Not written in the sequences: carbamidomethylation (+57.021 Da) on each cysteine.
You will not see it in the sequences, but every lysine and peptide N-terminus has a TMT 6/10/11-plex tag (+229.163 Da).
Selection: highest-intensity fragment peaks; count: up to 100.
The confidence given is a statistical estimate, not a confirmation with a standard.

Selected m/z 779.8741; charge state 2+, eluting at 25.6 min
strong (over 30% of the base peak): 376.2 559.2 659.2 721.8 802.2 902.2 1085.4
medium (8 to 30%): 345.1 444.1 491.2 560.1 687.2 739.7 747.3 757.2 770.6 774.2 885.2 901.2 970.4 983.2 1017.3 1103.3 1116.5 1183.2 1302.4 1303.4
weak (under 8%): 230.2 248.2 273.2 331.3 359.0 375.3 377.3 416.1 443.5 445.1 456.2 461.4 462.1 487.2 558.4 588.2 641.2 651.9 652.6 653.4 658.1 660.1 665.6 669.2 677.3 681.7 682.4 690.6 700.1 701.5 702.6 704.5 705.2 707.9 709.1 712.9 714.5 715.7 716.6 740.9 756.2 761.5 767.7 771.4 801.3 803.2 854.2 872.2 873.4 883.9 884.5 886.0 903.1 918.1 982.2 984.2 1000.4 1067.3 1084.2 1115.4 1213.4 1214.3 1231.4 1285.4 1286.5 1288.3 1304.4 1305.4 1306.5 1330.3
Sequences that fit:
#1 DVDQDVS[Phospho]DK | very strong, 99%
Elemental formula: C56[13C]8H106N13[15N]2O27P
Theoretical neutral mass: 1557.7329 Da
Precursor mass error: +0.5 ppm
Backbone bonds with an ion: 8 of 8
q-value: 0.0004
Organism: Mus musculus
Observed mass: 1557.734 Da
Order not fixed by the main ion series: none
Fragment annotation: b3 at 559.2, b5 at 802.2, y4-H3PO4 at 659.2, y1 at 376.2, b8-H3PO4 at 1085.4, y6-H3PO4 at 902.2, b3+i at 560.1, b1 at 345.1, b7-H3PO4 at 970.4, b4 at 687.2, y8-H3PO4 at 1116.5, y4 at 757.2, parent-H2O(2+) at 770.6, b8 at 1183.2, y7-H3PO4 at 1017.3, y2 at 491.2, b2 at 444.1, y5-H3PO4 or a5 at 774.2, b5+i at 803.2, y4-H3PO4+i at 660.1, y6-H3PO4+i at 903.1, y8 at 1214.3, a2 at 416.1, y1+i at 377.3, y3 at 658.1, y5 at 872.2, b2+i at 445.1, y5+i at 873.4

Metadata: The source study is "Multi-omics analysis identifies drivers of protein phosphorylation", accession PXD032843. The biological source of the sample is Mus musculus. Sample conditions: strain: Collaborative Cross strains (mixed in multiplex); material: liver; treatment: fasted 6 hours; extract: Fe-NTA phosphopeptide enrichment; multiplexed samples: male and female mice of 58 Collaborative Cross strains plus pooled reference. Proteins were proteolysed with trypsin. Fragmentation | CID. Fragment masses are of low resolution, good to about 0.5 m/z.